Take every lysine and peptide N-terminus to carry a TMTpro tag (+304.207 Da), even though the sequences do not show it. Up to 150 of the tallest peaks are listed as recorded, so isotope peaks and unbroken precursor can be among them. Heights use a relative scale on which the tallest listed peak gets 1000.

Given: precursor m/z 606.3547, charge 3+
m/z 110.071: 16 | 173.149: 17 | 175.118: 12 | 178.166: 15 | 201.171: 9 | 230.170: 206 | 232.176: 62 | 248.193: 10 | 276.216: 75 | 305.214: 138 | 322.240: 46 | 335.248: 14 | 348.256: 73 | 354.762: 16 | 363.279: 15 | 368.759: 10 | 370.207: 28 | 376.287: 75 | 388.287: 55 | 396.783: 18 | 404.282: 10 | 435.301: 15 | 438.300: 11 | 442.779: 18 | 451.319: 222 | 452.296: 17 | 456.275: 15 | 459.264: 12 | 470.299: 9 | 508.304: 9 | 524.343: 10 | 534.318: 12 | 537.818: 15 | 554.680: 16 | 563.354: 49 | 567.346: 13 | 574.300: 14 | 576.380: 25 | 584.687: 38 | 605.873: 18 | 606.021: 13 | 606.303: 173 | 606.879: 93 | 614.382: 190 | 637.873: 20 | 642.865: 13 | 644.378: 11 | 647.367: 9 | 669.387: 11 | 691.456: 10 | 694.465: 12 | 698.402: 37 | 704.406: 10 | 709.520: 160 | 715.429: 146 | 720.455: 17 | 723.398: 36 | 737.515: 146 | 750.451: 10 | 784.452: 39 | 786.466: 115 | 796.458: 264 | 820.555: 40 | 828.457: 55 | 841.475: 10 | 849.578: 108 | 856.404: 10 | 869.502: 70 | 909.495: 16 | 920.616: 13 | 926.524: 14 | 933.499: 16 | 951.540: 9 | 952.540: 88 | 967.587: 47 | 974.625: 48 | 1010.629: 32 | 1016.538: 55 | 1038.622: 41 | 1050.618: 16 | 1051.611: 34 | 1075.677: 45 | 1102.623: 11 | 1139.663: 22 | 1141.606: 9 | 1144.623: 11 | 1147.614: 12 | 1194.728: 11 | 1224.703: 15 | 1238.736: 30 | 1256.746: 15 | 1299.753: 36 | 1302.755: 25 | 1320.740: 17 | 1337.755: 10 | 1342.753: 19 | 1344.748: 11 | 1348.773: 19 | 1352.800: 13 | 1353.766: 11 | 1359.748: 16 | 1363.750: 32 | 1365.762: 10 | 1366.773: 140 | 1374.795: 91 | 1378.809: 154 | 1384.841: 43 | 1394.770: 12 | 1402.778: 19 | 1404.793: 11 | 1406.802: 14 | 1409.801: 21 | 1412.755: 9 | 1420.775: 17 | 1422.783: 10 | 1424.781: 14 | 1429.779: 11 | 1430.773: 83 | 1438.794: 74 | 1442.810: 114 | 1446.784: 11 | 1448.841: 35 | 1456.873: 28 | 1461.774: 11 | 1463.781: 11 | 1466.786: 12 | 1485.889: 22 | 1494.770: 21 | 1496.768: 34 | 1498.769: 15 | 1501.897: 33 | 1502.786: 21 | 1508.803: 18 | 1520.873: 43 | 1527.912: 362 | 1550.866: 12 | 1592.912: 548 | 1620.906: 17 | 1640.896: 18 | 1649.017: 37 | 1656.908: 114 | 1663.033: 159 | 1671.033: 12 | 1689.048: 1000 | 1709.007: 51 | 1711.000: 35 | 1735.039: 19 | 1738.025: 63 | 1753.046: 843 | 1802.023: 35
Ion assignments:
y1 +K: 451.319
y2 +Y: 614.382
y3 +T: 715.429
y4 +A: 786.466
y5 +M(+15.99): 933.499
b1 +K: 737.515
b2^2 +M(+15.99): 442.779
b4 +M(+15.99)A: 1102.623
y3-17: 698.402
y5-64: 869.502
y6-64: 1016.538
b2-64: 820.555
b3-64: 967.587
b4-64: 1038.622
b5-64: 1139.663
a1: 709.520
intact tag: 305.214
Sequences that fit:
#1 KM(+15.99)M(+15.99)ATYK | 90%
PTMs: oxidation on M2 and oxidation on M3; Calculated mass: 1816.0408 Da; Share of listed intensity explained: 17%; Bond coverage: 6 of 6; Protein match: Succinate dehydrogenase [ubiquinone] iron-sulfur subunit, mitochondrial (Sdhb, Q9CQA3); Organism: Mus musculus

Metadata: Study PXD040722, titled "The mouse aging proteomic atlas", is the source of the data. Taxonomy: Mus musculus. Sample conditions: strain: C57BL/6J; genotype: wild type; mixed in run: ages 6, 15, 24 and 30 months. Digestion was done with trypsin. The measurements were made on Orbitrap Fusion Lumos.